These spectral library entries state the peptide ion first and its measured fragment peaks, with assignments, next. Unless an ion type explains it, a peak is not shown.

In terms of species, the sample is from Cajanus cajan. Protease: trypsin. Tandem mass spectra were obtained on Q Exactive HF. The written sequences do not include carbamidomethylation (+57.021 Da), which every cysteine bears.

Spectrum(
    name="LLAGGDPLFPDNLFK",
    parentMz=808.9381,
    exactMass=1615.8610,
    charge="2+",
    peaks=[(130.086, 3, "y1-NH3"), (147.113, 8, "y1"), (157.134, 3, "internal-LA-CO"), (183.149, 18, "internal-PL-CO"), (185.128, 6, "internal-LA"), (186.088, 9, "internal-AGG"), (199.180, 65, "a2"), (211.144, 14, "internal-PL"), (213.087, 2, "internal-DP"), (227.175, 48, "b2"), (228.134, 6, "internal-NL"), (230.077, 7, "internal-DN"), (242.150, 3, "internal-LAG"), (294.182, 11, "y2"), (298.212, 3, "b3"), (299.172, 3, "internal-LAGG"), (301.114, 28, "internal-AGGD"), (326.170, 2, "internal-DPL"), (327.130, 21, "internal-PDN"), (358.212, 10, "internal-PLF"), (407.265, 3, "y3"), (440.213, 19, "internal-PDNL"), (509.269, 2, "b6-H2O"), (521.308, 16, "y4"), (527.283, 3, "b6"), (545.802, 2, "y9++"), (587.283, 14, "internal-PDNLF"), (684.336, 2, "internal-PLFPDN"), (715.378, 3, "y6-H2O"), (716.365, 8, "y6-NH3"), (733.388, 100, "y6"), (863.433, 2, "y7-NH3"), (880.454, 33, "y7"), (993.540, 8, "y8"), (1073.570, 2, "y9-NH3"), (1090.593, 63, "y9"), (1319.658, 8, "y12"), (1390.702, 11, "y13")]
)
Conf.: 0.99

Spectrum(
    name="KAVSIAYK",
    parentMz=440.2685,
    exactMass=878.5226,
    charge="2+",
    peaks=[(130.086, 56, "y1-NH3"), (136.076, 71, "imm Y"), (143.118, 7, "internal-AV-CO"), (147.113, 76, "y1"), (171.113, 14, "internal-AV"), (173.129, 16, "internal-SI-CO"), (182.129, 13, "b2-H2O"), (183.113, 28, "b2-NH3"), (200.140, 11, "b2"), (201.123, 19, "internal-SI"), (207.113, 12, "internal-AY-CO"), (235.108, 6, "internal-AY"), (240.135, 11, "internal-AVS-H2O"), (258.145, 25, "internal-AVS"), (272.160, 34, "internal-SIA"), (281.197, 10, "b3-H2O"), (282.181, 31, "b3-NH3"), (292.165, 12, "y2-H2O"), (299.208, 10, "b3"), (300.192, 8, "internal-VSI"), (310.176, 91, "y2"), (371.229, 22, "internal-AVSI"), (381.213, 70, "y3"), (431.756, 12, "prec-NH3++"), (435.223, 8, "internal-SIAY"), (481.314, 6, "b5-H2O"), (482.297, 6, "b5-NH3"), (494.296, 19, "y4"), (499.326, 15, "b5"), (542.365, 7, "a6"), (552.352, 7, "b6-H2O"), (553.337, 11, "b6-NH3"), (570.360, 16, "b6"), (581.330, 43, "y5"), (680.398, 69, "y6"), (751.437, 100, "y7")]
)
Conf.: 0.99